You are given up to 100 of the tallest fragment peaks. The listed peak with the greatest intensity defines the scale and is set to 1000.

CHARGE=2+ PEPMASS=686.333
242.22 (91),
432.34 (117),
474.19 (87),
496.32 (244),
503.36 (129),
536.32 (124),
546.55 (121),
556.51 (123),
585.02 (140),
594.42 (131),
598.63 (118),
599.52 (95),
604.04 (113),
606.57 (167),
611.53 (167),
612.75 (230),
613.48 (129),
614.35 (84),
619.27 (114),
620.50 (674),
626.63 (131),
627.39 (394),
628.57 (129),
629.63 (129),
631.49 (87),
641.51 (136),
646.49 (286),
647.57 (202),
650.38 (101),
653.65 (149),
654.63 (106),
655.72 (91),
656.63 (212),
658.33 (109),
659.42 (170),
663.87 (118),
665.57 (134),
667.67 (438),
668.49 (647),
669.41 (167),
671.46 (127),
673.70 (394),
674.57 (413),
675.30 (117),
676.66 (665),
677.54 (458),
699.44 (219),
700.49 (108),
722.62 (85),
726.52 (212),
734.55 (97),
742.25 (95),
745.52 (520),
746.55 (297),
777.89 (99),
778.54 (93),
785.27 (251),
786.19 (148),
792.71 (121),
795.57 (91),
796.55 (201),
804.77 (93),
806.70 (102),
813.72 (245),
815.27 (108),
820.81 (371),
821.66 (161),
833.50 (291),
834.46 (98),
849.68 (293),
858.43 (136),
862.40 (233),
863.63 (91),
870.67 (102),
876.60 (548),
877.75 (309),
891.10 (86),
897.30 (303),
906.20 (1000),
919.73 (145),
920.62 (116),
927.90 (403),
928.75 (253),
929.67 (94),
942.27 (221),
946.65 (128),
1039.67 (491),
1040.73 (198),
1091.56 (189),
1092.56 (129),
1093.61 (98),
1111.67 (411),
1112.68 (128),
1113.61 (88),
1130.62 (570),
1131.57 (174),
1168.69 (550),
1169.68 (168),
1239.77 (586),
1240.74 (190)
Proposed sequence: KLPSGYVMYEAN
Estimated probability: 99%
Modified residues: none; Chemical formula: C62H94N14O19S; Theoretical neutral mass: 1370.6540 Da; Matched intensity: 31%; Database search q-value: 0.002
Explained peaks: b2 242.22; y4 496.32; b11^2 620.50; y5 627.39; y5 13C 628.57; b6 646.49; y6 726.52; b7 745.52; b7 13C 746.55; b8 876.60; b8 13C 877.75; y8 946.65; b9 1039.67; b9 13C 1040.73; y10 1130.62; y10 13C 1131.57; b10 1168.69; b10 13C 1169.68; b11 1239.77; b11 13C 1240.74

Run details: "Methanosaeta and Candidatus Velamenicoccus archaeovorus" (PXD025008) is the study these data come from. The sample: run type: fraction series; organism: Methanosaeta and Candidatus Velamenicoccus archaeovorus (enrichment culture); material: cells; medium: methanogenic medium with limonene as carbon source; fraction: gel slice 10. Enzymatic digestion was performed using trypsin. Recorded with CID fragmentation (instrument: LTQ Orbitrap Velos). The fragment scans are low resolution (about ±0.5 m/z).